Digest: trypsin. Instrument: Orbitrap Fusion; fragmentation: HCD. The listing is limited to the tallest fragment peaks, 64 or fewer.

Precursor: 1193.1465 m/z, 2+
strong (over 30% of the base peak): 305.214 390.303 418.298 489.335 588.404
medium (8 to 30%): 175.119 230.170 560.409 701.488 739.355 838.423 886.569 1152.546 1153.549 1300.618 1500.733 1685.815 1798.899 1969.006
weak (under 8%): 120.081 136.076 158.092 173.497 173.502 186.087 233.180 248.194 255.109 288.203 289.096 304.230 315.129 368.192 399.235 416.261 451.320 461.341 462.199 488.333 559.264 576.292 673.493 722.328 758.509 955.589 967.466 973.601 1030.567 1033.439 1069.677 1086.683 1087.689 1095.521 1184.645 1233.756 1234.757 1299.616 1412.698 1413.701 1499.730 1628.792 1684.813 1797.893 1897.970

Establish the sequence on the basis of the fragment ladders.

Precursor at m/z 1193.1465 and 2+, hence neutral mass 2384.278 Da.

y ions, from the C-terminus, starting at water plus a proton (19.018):
y1 175.119: +156.101 = R
y2 288.203: +113.084 = L/I
y3 416.261: +128.058 = Q
y4 576.292: +160.031 = C(+57.02)
y5 739.355: +163.063 = Y
y6 838.423: +99.068 = V
y7 967.466: +129.043 = E
y8 1095.521: +128.055 = Q
y9 1152.546: +57.025 = G
y10 1299.616: +147.070 = F
y11 1412.698: +113.082 = L/I
y12 1499.730: +87.032 = S
y14 1684.813: +185.083 = a gap that may be A + N, or G + Q (this step gives no order)
y15 1797.893: +113.080 = L/I
The last y ion falls 587.39 short of MH+, which corresponds to a gap, not read here

b series, N-terminal end first, starting from the mass of a proton (1.007):
b1 418.298: +417.291 = L/I with the terminal +304.21
b2 489.335: +71.037 = A
b3 588.404: +99.069 = V
b4 701.488: +113.084 = L/I
b5 758.509: +57.021 = G
b6 886.569: +128.060 = Q
b7 973.601: +87.032 = S
b8 1086.683: +113.082 = L/I
b9 1233.756: +147.073 = F

The matched peptide reads [+304.2071]-IAVIGQSLFGQEVYC[+57.0215]QLR and has a calculated mass of 2384.285 Da. Note that the steps do not separate L from I.

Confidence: 0.99
Fragment matches: 175.119: y1, 288.203: y2, 416.261: y3, 576.292: y4, 739.355: y5, 838.423: y6, 967.466: y7, 1095.521: y8, 1152.546: y9, 1299.616: y10, 1412.698: y11, 1499.730: y12, 1684.813: y14, 1797.893: y15, 418.298: b1, 489.335: b2, 588.404: b3, 701.488: b4, 758.509: b5, 886.569: b6, 973.601: b7, 1086.683: b8, 1233.756: b9, 158.092: y1-NH3, 399.235: y3-NH3, 559.264: y4-NH3, 722.328: y5-NH3, 955.589: b7-H2O, 390.303: a1, 461.341: a2, 560.409: a3, 673.493: a4, 1184.645: parent-NH3^2+, 186.087: internal-GQ, 289.096: internal-C[+57.0215]Q, 315.129: internal-GQE, 462.199: internal-FGQE, 120.081: imm. F, 136.076: imm. Y, 305.214: cleaved tag, 1087.689: b8 isotope, 1153.549: y9 isotope, 1234.757: b9 isotope, 1300.618: y10 isotope, 1413.701: y11 isotope, 1500.733: y12 isotope